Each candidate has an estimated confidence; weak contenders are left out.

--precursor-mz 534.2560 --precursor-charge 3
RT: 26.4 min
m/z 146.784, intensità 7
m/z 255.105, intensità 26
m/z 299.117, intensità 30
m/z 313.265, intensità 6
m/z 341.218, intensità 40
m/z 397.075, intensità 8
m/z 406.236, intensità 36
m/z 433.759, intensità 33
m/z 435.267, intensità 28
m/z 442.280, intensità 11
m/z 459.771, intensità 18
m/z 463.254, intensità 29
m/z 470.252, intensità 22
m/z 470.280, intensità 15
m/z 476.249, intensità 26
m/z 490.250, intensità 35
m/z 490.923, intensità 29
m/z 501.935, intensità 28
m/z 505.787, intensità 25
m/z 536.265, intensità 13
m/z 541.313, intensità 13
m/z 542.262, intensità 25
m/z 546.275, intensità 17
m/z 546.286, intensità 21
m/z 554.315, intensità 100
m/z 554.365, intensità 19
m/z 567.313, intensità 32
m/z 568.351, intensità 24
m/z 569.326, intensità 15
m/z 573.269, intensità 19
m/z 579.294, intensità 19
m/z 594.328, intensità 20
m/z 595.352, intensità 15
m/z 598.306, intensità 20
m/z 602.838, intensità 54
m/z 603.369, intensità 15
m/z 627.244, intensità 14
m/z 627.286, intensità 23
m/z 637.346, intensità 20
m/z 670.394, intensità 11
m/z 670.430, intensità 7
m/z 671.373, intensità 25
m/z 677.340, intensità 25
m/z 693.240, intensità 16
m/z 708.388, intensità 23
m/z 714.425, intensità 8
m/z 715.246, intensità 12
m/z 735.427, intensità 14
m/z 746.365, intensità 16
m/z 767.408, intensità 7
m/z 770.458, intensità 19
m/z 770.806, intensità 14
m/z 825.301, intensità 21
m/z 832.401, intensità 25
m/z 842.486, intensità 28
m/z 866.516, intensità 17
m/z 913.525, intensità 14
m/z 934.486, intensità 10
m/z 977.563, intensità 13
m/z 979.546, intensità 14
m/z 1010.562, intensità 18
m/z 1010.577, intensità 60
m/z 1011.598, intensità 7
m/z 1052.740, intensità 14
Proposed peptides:
  DNS[Phospho]PPPAFKPEPPK (99%)
PTMs: phosphorylation on S3
Formula: C70H106N17O24P
Mass error: +8.0 ppm
Cleavages seen: 8 of 13
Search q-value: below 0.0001
Source protein: Tight junction protein 2 (TJP2, Q9UDY2)
Location: 984-997
Protein's organism: Homo sapiens
Precursor neutral mass: 1599.746 Da
What each peak is: y10²⁺ = 554.315; y11²⁺ = 602.838; y3 = 341.218; y5 = 567.313; y7 = 842.486; y9²⁺ = 505.787; y12-H2O²⁺ = 677.340; y4 = 470.252; y11-NH3²⁺ = 594.328; y12-H3PO4²⁺ = 637.346; y9 = 1010.562; y8 = 913.525; internal PPAFK = 541.313; b3 = 397.075

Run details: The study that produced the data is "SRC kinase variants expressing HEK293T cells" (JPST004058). The material is from Homo sapiens. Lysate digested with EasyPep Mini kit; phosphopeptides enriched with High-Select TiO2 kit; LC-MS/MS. Sample conditions: strain: HEK293T; material: cell lysate; extract: TiO2 phosphopeptide enrichment. Protein cleavage by trypsin.